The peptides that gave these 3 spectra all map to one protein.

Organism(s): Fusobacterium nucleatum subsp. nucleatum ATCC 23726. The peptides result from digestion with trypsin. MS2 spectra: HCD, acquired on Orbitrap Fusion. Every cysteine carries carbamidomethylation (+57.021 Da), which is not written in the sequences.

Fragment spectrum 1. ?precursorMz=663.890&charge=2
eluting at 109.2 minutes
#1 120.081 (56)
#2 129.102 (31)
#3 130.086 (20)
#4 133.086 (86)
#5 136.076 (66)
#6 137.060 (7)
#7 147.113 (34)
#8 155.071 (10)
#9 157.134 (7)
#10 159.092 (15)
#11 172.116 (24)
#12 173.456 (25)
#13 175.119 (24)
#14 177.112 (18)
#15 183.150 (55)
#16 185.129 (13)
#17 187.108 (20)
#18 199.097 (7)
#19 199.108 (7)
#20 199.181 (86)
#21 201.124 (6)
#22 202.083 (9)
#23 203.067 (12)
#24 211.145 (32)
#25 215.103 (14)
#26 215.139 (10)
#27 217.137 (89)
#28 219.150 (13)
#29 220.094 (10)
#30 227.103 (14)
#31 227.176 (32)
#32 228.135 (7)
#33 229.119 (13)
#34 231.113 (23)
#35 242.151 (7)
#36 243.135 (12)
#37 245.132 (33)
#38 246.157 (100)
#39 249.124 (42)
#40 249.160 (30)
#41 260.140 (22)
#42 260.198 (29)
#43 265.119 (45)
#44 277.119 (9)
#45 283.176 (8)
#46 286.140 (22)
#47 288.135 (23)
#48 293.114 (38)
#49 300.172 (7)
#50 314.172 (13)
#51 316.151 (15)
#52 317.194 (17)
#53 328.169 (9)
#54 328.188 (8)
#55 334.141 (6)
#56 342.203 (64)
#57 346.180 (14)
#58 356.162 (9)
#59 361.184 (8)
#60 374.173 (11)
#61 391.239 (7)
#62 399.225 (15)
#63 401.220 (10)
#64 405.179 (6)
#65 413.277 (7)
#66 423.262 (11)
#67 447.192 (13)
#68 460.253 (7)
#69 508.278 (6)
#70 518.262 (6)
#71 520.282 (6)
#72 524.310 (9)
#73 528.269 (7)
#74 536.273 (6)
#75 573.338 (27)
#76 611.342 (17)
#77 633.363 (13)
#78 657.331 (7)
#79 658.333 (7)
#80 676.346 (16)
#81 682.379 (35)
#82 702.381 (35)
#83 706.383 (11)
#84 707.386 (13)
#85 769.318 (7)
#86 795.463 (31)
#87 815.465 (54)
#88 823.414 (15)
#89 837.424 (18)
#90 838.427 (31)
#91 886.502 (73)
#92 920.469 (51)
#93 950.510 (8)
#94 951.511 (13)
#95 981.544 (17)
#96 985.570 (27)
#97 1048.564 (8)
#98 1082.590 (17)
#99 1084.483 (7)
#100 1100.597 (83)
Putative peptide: LIDVALEIVDAR
Reliability: highly likely
Alternatives: none found
Peak identities: {"y1": 175.12, "a2": 199.18, "b2": 227.18, "y2": 246.16, "DVA internal": 286.14, "ALE internal": 314.17, "IDV internal": 328.19, "b3": 342.20, "y3": 361.18, "IDVA internal": 399.23, "b4-H2O": 423.26, "y4": 460.25, "y5": 573.34, "y6": 702.38, "y7": 815.47, "y8": 886.50, "y9": 985.57, "y10-H2O": 1082.59, "y10": 1100.60}
Likely interfering peptide: EFPLMSVEMIK, 2+, precursor 662.34. Ions: y1 147.11, y2 260.20, b2 277.12, b3 374.17, y3 391.24, y4 520.28, y6 706.38, y7 837.42, y8 950.51

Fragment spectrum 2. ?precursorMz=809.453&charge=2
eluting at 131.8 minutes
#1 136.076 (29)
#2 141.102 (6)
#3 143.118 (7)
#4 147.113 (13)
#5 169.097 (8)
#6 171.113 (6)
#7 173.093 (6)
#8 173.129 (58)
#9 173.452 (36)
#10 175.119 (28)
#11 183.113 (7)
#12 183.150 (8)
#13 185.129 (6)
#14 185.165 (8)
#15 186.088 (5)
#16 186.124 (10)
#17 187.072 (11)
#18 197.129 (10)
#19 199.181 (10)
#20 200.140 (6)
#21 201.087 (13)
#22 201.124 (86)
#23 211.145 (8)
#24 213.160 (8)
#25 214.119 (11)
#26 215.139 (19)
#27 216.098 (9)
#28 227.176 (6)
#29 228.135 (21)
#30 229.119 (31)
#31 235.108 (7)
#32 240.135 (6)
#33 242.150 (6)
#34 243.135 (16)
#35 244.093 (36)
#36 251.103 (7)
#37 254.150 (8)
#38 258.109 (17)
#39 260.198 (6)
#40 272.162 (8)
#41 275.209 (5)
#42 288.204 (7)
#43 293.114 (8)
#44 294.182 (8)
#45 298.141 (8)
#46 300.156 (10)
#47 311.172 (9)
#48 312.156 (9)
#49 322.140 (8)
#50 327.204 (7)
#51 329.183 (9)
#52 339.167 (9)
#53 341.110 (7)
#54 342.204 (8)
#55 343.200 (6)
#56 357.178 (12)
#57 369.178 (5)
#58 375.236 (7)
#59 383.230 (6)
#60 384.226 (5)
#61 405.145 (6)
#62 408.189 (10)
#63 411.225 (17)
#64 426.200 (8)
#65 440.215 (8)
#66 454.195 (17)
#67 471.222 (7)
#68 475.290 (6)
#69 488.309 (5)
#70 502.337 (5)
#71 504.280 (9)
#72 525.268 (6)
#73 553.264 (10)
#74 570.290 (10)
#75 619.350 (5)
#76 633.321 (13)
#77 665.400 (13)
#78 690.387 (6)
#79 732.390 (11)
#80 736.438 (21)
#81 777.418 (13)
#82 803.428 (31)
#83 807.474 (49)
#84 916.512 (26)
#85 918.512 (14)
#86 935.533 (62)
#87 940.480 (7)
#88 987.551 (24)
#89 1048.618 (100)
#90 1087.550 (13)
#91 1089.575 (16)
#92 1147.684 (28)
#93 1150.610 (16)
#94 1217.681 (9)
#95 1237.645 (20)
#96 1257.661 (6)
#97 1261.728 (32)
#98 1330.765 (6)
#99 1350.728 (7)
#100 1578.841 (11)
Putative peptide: GGELNVLQAAYTLLR
Reliability: almost certain
Alternatives: none found
Peak identities: {"imm Y": 136.08, "y1": 175.12, "a3": 216.10, "b3": 244.09, "y2": 288.20, "GEL internal": 300.16, "LNV internal": 327.20, "a4": 329.18, "b4-H2O": 339.17, "b4": 357.18, "LQAA internal": 384.23, "b5-NH3": 454.20, "b5": 471.22, "y4": 502.34, "b6-NH3": 553.26, "b6": 570.29, "y5": 665.40, "y6": 736.44, "y7": 807.47, "y8-NH3": 918.51, "y8": 935.53, "y9": 1048.62, "y10": 1147.68, "y11": 1261.73}

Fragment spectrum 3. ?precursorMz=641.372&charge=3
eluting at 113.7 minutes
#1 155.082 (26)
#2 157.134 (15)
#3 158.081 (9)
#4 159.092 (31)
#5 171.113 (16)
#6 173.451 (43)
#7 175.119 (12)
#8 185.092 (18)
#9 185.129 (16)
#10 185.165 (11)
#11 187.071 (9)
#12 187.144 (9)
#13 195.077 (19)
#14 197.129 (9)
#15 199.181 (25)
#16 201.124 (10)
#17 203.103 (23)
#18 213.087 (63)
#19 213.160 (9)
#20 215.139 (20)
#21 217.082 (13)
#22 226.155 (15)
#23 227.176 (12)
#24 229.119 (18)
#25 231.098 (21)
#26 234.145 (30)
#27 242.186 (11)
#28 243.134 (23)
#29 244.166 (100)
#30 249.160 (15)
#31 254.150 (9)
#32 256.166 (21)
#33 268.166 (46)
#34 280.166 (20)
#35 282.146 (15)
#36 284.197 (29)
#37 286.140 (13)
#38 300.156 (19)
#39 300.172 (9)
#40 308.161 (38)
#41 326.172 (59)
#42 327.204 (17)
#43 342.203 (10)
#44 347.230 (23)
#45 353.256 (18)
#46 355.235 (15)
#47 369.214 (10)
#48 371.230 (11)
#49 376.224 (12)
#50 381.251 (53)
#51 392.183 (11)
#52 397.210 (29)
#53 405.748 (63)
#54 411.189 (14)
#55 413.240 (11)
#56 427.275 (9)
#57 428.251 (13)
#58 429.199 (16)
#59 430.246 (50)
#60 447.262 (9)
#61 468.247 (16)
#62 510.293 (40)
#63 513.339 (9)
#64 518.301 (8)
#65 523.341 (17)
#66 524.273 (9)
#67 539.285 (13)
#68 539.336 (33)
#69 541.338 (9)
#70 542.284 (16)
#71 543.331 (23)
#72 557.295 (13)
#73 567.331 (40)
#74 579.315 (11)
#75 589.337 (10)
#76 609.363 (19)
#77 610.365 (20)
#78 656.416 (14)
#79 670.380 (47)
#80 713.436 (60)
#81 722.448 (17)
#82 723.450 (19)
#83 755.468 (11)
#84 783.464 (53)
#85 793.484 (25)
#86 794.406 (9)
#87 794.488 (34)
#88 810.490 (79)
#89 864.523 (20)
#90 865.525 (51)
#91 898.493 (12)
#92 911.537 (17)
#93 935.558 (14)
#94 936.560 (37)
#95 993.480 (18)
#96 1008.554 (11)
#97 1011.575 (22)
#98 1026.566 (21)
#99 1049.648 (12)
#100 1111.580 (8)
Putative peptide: IKEGIELLDTPGILWPK
Reliability: almost certain
Alternatives: none found
Peak identities: {"imm W": 159.09, "y2-H2O": 226.16, "b2": 242.19, "y2": 244.17, "PGI internal": 268.17, "EGI-H2O internal": 282.15, "GIL internal": 284.20, "EGI internal": 300.16, "LLD internal": 342.20, "TPGI internal": 369.21, "b3": 371.23, "PGIL internal": 381.25, "y7^2": 405.75, "GIEL internal": 413.24, "b4": 428.25, "EGIE internal": 429.20, "y3": 430.25, "y8-H2O^2": 447.26, "a5": 513.34, "b5": 541.34, "y4": 543.33, "PGILW internal": 567.33, "y5": 656.42, "b6": 670.38, "y6": 713.44, "a7": 755.47, "b7": 783.46, "y7": 810.49, "y8": 911.54, "y9-H2O": 1008.55, "b9": 1011.58, "y9": 1026.57}
Likely interfering peptide: ETLAAALVYLSK, 2+, precursor 639.87. Ions: b2 231.10, y2 234.15, y3 347.23, y4 510.29, b6 557.30, y5 609.36, y6 722.45, y7 793.48, y8 864.52, y9 935.56

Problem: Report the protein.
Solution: Ribosome biogenesis GTPase A (ylqF, D5RD51).

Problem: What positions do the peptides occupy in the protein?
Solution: LIDVALEIVDAR (26-37), IKEGIELLDTPGILWPK (168-184), GGELNVLQAAYTLLR (260-274).

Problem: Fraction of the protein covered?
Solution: Residues covered: 44; residues in the protein: 289; coverage: 15%.